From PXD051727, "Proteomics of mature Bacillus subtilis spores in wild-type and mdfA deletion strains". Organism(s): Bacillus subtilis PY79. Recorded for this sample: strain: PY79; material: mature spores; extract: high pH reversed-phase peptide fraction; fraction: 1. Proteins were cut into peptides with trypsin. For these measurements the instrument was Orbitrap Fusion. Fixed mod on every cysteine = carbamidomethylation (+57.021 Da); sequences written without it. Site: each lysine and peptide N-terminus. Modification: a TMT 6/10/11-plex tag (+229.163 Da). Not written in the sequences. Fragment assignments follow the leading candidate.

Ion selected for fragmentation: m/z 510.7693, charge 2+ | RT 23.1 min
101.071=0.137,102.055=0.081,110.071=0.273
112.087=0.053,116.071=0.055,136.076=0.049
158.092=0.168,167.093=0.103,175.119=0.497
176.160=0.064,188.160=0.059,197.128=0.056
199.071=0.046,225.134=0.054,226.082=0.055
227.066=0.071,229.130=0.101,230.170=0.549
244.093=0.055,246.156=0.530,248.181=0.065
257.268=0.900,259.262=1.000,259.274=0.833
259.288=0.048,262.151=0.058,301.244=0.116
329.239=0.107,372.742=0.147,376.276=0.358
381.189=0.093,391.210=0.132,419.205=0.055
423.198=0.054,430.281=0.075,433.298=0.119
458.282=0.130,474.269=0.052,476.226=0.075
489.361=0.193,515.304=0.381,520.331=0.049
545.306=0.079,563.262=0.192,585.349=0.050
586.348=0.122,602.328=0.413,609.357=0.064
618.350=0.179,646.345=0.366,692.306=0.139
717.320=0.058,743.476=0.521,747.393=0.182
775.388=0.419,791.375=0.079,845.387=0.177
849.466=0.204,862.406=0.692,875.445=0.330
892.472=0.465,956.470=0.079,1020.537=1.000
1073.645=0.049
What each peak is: y1 +R 175.119, y2 +A 246.156, y5 +GME 563.262, y6 +E 692.306, b1 +V 329.239, b2 +E 458.282, b3 +G 515.304, b4 +M 646.345, b5 +E 775.388, y1-NH3 158.092, y2-NH3 229.130, a1 301.244, a4 618.350, a5 747.393, p 1020.537, imm(E) 102.055, imm(R-NH3) 112.087, whole tag 230.170
Possible peptides:
#1 VEGMEAR, probability 0.99
Formula: C39[13C]4H74N11[15N]O14S; Calculated mass: 1019.5273 Da; Matched intensity: 37%; Backbone bonds with an ion: 6 of 6; Protein: Elongation factor G (fusA, P80868); Residues: 629-635